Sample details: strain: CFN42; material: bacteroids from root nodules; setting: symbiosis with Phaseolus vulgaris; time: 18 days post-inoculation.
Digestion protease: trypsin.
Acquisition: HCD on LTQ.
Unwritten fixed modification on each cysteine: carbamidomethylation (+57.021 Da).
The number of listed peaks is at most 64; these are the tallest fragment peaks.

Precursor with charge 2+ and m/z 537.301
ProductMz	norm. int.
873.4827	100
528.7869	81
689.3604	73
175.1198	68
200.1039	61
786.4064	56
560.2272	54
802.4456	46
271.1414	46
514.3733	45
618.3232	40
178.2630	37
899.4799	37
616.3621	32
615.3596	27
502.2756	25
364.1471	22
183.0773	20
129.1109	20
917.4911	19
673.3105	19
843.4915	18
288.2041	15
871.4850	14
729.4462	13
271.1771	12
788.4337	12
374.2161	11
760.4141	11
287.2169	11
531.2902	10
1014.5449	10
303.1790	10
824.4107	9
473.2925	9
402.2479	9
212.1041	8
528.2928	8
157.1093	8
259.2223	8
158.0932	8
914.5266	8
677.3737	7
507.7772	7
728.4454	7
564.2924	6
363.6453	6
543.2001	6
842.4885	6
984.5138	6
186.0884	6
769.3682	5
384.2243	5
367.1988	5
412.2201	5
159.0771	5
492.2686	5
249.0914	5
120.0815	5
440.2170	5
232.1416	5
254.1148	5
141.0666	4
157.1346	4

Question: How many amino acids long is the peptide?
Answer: The peptide has 8 residues.

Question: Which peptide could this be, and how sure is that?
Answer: RQCDILLR
Certainty: 99%

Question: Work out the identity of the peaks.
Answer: {"175.1198": "y1 +R", "288.2041": "y2 +L", "514.3733": "y4 +IL", "917.4911": "y7 +QCD", "560.2272": "b4", "673.3105": "b5 +I", "899.4799": "b7 +LL", "157.1093": "y1-H2O", "158.0932": "y1-NH3", "271.1771": "y2-NH3", "543.2001": "b4-NH3", "769.3682": "b6-NH3", "871.4850": "a7", "528.2928": "p-H2O++", "528.7869": "p-NH3++"}
Further peaks fit a co-eluting peptide: AQALASEVAGR, 2+, precursor 536.79. Ions: b2 200.1039, y2 232.1416, b3 271.1414, y3 303.1790, b4 384.2243, y4 402.2479, y5 531.2902, y6 618.3232, y7 689.3604, y8 802.4456, y9 873.4827